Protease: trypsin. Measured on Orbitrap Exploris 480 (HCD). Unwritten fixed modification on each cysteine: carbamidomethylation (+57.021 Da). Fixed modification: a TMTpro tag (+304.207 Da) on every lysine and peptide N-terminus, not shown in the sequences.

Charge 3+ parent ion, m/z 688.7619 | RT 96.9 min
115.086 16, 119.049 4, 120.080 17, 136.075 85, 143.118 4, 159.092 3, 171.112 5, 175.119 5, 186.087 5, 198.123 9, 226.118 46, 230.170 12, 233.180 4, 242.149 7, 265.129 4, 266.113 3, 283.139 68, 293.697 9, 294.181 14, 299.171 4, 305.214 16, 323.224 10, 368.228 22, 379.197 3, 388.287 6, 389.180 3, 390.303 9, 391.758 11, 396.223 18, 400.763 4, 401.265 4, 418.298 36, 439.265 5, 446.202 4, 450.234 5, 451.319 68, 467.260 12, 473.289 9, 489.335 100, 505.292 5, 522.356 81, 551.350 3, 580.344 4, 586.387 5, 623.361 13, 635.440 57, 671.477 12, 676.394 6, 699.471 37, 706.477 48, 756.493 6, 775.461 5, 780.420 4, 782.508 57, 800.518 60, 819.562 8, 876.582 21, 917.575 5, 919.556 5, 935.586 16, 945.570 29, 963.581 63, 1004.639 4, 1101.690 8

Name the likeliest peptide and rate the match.
LAPITYPQGLALAK
Confidence: confident
Alternatives: n/a

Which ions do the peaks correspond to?
  136.075 immonium Y
  143.118 internal-GL-CO
  171.112 internal-GL
  186.087 internal-QG
  198.123 internal-PQ-CO
  226.118 internal-PQ
  242.149 internal-GLA
  283.139 internal-PQG
  299.171 internal-QGL
  305.214 cleaved tag
  389.180 internal-YPQ
  390.303 a1
  396.223 internal-PQGL
  418.298 b1
  446.202 internal-YPQG
  451.319 y1
  467.260 internal-PQGLA
  489.335 b2
  522.356 y2
  551.350 y8 2+
  580.344 internal-PQGLAL
  586.387 b3
  635.440 y3
  671.477 a4
  699.471 b4
  706.477 y4
  782.508 b5-H2O
  800.518 b5
  819.562 y5
  876.582 y6
  935.586 a6
  945.570 b6-H2O
  963.581 b6
  1004.639 y7
  1101.690 y8

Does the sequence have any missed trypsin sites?
None present.